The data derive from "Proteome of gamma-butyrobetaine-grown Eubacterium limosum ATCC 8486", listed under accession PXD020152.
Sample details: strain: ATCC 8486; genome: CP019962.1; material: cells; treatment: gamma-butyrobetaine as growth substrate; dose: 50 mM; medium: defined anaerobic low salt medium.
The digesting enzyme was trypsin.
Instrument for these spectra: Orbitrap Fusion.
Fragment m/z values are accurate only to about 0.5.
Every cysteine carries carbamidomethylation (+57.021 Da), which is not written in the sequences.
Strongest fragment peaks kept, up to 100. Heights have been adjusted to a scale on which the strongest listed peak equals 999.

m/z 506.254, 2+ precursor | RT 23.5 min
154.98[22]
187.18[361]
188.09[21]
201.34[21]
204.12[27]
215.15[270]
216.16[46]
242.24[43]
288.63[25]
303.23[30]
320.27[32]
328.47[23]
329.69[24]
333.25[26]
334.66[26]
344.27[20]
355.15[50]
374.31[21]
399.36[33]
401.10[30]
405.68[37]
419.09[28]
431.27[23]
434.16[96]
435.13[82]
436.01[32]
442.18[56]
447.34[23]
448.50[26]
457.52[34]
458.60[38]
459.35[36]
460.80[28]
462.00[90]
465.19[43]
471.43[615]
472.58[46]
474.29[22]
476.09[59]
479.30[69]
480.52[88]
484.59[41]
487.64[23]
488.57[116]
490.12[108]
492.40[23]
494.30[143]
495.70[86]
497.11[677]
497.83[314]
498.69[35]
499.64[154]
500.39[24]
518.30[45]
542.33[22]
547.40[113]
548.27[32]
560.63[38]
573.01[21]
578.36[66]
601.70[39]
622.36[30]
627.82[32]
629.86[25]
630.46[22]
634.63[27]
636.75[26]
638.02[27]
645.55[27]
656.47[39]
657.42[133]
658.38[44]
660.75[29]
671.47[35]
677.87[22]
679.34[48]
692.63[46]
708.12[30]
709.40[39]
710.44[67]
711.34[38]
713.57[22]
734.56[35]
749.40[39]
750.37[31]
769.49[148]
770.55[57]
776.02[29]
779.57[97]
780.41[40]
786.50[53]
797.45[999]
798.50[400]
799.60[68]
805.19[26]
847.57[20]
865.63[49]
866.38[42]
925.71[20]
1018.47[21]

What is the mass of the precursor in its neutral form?
1010.493 Da [(m/z − 1.00728) × 2].

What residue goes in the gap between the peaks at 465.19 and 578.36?
Spacing 113.17 -> leucine or isoleucine (L/I), residue mass 113.08.

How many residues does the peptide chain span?
A total of 9 residues.

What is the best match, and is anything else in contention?
DVSYITGEK, secure, 99%

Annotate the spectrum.
187.18 a2; 215.15 b2; 333.25 y3; 434.16 y4; 465.19 b4; 497.11 precursor-H2O^2; 547.40 y5; 548.27 y5 13C; 578.36 b5; 679.34 b6; 710.44 y6; 711.34 y6 13C; 797.45 y7; 798.50 y7 13C

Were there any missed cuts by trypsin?
No.